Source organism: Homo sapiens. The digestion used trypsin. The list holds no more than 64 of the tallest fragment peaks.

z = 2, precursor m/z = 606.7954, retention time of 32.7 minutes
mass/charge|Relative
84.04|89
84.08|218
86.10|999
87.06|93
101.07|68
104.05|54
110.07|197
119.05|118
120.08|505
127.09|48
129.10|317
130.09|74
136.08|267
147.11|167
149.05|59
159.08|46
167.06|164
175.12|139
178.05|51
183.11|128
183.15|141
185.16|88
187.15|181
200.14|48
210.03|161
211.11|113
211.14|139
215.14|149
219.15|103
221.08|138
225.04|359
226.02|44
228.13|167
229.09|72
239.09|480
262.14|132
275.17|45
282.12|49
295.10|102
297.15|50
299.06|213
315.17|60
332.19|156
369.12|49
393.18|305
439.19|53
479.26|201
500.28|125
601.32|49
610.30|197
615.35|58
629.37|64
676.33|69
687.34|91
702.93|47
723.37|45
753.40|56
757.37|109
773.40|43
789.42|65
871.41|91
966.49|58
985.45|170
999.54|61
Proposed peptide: LNNNFMFGQK, probability 0.99
Molecular formula: C54H81N15O15S
Calculated monoisotopic mass: 1211.5757 Da
Explained intensity: 44%
Protein: Heterogeneous nuclear ribonucleoprotein L (HNRNPL, P14866)
Species: Homo sapiens
Neutral mass: 1211.576 Da
Termini: one end was not made by the enzyme
Order taken from the database: L1-N2
Fragment assignments: y1 +K = 147.11; y2 +Q = 275.17; y3 +G = 332.19; y4 +F = 479.26; y5 +M = 610.30; y6 +F = 757.37; y7 +N = 871.41; y8 +N = 985.45; b2 +LN = 228.13; y1-18 = 129.10; y1-17 = 130.09; y3-17 = 315.17; b2-17 = 211.11; b4-17 = 439.19; a2 = 200.14; Q-17 immonium = 84.04; K-17 immonium = 84.08; L/I immonium = 86.10; N immonium = 87.06; Q immonium = 101.07; M immonium = 104.05; F immonium = 120.08